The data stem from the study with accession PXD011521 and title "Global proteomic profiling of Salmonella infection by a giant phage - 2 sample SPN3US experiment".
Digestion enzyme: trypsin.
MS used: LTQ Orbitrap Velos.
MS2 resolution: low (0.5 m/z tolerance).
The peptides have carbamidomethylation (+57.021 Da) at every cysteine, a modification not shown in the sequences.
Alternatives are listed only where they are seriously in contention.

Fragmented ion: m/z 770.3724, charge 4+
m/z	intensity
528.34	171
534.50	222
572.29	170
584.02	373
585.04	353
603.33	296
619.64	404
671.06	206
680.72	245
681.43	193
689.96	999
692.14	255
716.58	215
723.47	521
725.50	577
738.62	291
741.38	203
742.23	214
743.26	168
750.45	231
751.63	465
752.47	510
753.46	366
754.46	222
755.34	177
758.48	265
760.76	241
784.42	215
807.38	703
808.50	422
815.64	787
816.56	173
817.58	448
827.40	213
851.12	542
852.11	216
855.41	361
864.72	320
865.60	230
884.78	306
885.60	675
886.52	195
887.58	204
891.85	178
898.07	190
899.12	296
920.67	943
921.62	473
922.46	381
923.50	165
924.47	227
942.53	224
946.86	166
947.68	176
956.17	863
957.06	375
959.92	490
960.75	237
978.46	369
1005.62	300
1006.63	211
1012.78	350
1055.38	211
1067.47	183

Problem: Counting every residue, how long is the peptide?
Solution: Peptide length = 28 residues.

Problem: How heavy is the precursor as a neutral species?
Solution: The value is 3077.460 Da, the product of (m/z − 1.00728) and 4.

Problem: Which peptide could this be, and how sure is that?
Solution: AIYDSAYASLINYLAAPEETDGFDDLIK
Confidence: 99%
Lower-ranked matches: -

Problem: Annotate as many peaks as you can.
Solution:
  603.33 y5+
  750.45 y6+
  807.38 y7+
  817.58 y15++
  899.12 y16++
  956.17 y17++
  1012.78 y18++
  784.42 b7+
  855.41 b8+
  942.53 b9+
  1055.38 b10+
  815.64 b15++
  851.12 b16++
  924.47 b9-H2O+
  808.50 y7+ isotope

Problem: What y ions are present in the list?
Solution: y5, y6, y7, y15, y16, y17 and y18.

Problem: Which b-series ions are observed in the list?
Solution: b7, b8, b9, b10, b15 and b16.

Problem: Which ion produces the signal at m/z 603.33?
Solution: m/z 603.33 is due to y5+, that is, the last 5 residues (DDLIK), charge 1+.